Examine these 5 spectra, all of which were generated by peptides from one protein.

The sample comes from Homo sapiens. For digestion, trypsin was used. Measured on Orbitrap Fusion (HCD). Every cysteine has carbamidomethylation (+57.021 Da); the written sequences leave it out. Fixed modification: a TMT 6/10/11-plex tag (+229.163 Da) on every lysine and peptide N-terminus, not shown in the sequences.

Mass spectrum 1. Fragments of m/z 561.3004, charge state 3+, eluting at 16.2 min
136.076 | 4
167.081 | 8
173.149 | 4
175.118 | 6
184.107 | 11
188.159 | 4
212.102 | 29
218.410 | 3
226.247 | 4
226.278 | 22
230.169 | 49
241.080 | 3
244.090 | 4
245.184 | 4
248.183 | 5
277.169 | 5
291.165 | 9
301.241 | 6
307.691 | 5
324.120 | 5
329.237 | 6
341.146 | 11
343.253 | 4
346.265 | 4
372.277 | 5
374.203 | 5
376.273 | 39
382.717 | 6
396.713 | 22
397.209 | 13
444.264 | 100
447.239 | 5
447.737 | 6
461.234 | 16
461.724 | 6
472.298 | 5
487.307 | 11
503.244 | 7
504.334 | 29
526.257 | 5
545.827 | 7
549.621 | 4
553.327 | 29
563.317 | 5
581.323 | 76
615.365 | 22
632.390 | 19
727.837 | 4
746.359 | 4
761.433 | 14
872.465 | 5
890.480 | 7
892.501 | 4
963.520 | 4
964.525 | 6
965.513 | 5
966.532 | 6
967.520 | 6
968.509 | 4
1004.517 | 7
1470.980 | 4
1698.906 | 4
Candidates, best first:
1. VDHPNEEQQK, very high, 99%
Fragment annotation:
- 376.273: y1 +K
- 504.334: y2 +Q
- 632.390: y3 +Q
- 761.433: y4 +E
- 890.480: y5 +E
- 1004.517: y6 +N
- 329.237: b1 +V
- 444.264: b2 +D
- 581.323: b3 +H
- 291.165: b3²⁺
- 396.713: b5²⁺ +PN
- 461.234: b6²⁺ +E
- 487.307: y2-NH3
- 615.365: y3-NH3
- 872.465: y5-H2O
- 563.317: b3-H2O
- 301.241: a1
- 553.327: a3
- 184.107: int(PN-CO)
- 212.102: int(PN)
- 244.090: int(NE)
- 341.146: int(PNE)
- 230.169: whole tag

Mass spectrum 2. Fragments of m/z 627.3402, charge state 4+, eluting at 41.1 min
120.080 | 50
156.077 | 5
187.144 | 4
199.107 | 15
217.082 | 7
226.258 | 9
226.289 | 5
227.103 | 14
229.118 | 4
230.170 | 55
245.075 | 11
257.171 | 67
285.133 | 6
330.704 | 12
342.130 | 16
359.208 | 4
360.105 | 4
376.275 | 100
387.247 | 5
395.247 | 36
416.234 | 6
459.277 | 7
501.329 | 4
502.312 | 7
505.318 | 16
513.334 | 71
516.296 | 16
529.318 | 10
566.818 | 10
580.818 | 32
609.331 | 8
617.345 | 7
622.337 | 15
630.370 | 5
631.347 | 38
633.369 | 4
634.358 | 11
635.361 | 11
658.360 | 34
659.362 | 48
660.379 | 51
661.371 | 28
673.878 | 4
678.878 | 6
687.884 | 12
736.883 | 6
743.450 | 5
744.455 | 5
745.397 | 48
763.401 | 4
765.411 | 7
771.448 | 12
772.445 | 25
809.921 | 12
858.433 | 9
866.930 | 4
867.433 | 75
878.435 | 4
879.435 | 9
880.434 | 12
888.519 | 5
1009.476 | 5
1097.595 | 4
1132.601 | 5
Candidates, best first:
1. SKDQNETLDEDLFHK, very high, 99%
Fragment annotation:
- 376.275: y1 +K
- 513.334: y2 +H
- 257.171: y2²⁺
- 330.704: y3²⁺ +F
- 387.247: y4²⁺ +L
- 888.519: y5 +D
- 395.247: b3²⁺ +SKD
- 459.277: b4²⁺ +Q
- 516.296: b5²⁺ +N
- 580.818: b6²⁺ +E
- 631.347: b7²⁺ +T
- 687.884: b8²⁺ +L
- 745.397: b9²⁺ +D
- 809.921: b10²⁺ +E
- 867.433: b11²⁺ +D
- 622.337: b7-H2O²⁺
- 678.878: b8-H2O²⁺
- 736.883: b9-NH3²⁺
- 858.433: b11-H2O²⁺
- 217.082: int(DE-CO)
- 229.118: int(LD)
- 245.075: int(DE)
- 285.133: int(FH)
- 360.105: int(DED)
- 120.080: imm(F)
- 230.170: whole tag

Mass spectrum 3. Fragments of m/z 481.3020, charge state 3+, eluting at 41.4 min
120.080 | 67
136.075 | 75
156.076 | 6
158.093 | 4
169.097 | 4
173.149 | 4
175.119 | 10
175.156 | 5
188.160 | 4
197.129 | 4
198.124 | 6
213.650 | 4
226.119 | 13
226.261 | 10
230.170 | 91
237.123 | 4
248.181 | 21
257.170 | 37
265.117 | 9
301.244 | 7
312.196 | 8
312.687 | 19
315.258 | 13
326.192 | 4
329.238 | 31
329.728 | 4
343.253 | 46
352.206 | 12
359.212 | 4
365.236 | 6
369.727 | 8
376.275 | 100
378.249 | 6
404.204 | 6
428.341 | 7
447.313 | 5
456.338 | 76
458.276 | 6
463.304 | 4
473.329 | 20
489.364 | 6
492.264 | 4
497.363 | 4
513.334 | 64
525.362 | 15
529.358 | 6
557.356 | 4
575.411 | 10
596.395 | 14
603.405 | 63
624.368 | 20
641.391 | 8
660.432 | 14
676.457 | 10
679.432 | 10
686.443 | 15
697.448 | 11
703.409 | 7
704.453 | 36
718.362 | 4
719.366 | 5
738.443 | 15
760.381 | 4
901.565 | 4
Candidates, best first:
1. LLFTPQHK, very high, 99%
Fragment annotation:
- 376.275: y1 +K
- 513.334: y2 +H
- 257.170: y2²⁺
- 641.391: y3 +Q
- 738.443: y4 +P
- 369.727: y4²⁺
- 343.253: b1 +L
- 456.338: b2 +L
- 603.405: b3 +F
- 704.453: b4 +T
- 624.368: y3-NH3
- 312.687: y3-NH3²⁺
- 686.443: b4-H2O
- 315.258: a1
- 428.341: a2
- 575.411: a3
- 676.457: a4
- 198.124: int(PQ-CO)
- 226.119: int(PQ)
- 120.080: imm(F)
- 230.170: whole tag

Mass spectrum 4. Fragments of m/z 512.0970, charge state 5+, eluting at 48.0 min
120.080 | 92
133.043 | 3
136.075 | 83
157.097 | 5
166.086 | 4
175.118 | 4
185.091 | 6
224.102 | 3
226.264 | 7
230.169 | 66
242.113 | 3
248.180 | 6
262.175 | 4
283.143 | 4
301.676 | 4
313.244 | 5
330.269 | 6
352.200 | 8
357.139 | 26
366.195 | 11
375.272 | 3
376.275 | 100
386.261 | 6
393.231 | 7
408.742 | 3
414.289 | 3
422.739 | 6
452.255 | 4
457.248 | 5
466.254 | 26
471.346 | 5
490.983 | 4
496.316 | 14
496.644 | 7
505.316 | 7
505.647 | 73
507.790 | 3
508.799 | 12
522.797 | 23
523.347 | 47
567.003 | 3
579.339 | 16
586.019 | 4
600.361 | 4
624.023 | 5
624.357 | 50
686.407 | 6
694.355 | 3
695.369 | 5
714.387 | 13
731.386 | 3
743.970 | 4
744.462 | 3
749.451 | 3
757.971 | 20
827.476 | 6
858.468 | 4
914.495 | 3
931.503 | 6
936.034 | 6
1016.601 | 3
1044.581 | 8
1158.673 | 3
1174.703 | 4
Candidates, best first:
1. RSEELSLLKPSGDYFK, very high, 99%
Fragment annotation:
- 376.275: y1 +K
- 523.347: y2 +F
- 262.175: y2²⁺
- 686.407: y3 +Y
- 301.676: b3²⁺ +RSE
- 731.386: b4 +E
- 366.195: b4²⁺
- 422.739: b5²⁺ +L
- 931.503: b6 +S
- 466.254: b6²⁺
- 1044.581: b7 +L
- 522.797: b7²⁺
- 579.339: b8²⁺ +L
- 757.971: b9²⁺ +K
- 505.647: b9³⁺
- 567.003: b11³⁺ +PS
- 586.019: b12³⁺ +G
- 936.034: b13²⁺ +D
- 624.357: b13³⁺
- 457.248: b6-H2O²⁺
- 749.451: b9-NH3²⁺
- 157.097: int(PS-CO)
- 185.091: int(PS)
- 224.102: int(PSG-H2O)
- 242.113: int(PSG)
- 357.139: int(PSGD)
- 471.346: int(LK)
- 120.080: imm(F)
- 136.075: imm(Y)
- 230.169: whole tag

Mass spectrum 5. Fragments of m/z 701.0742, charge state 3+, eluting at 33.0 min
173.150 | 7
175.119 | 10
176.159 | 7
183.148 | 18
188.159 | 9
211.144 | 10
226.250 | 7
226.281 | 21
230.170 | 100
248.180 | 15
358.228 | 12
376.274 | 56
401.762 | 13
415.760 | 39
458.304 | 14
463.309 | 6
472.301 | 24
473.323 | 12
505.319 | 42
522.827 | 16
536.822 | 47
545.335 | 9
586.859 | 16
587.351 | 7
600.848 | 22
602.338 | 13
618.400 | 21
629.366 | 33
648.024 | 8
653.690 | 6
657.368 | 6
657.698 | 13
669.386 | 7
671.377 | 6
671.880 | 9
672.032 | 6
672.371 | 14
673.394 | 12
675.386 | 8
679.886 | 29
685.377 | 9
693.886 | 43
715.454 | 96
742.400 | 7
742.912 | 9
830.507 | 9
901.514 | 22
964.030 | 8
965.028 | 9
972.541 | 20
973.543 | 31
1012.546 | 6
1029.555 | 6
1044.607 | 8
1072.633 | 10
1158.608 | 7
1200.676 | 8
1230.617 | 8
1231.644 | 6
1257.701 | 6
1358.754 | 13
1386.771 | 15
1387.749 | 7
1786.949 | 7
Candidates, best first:
1. NKELEQGEPLEK, very high, 99%
Fragment annotation:
- 376.274: y1 +K
- 505.319: y2 +E
- 618.400: y3 +L
- 715.454: y4 +P
- 358.228: y4²⁺
- 901.514: y6 +GE
- 1158.608: y8 +EQ
- 830.507: b3 +NKE
- 415.760: b3²⁺
- 472.301: b4²⁺ +L
- 1072.633: b5 +E
- 536.822: b5²⁺
- 1200.676: b6 +Q
- 600.848: b6²⁺
- 1257.701: b7 +G
- 629.366: b7²⁺
- 1386.771: b8 +E
- 693.886: b8²⁺
- 742.400: b9²⁺ +P
- 1012.546: y7-NH3
- 685.377: b8-NH3²⁺
- 1358.754: a8
- 183.148: int(PL-CO)
- 211.144: int(PL)
- 230.170: whole tag

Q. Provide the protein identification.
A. Fermitin family homolog 1 (FERMT1, Q9BQL6).

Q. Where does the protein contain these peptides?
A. VDHPNEEQQK (18-27), LLFTPQHK (88-95), RSEELSLLKPSGDYFK (132-147), NKELEQGEPLEK (406-417), SKDQNETLDEDLFHK (657-671).

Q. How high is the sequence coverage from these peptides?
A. A total of 61 of 677 residues (9%).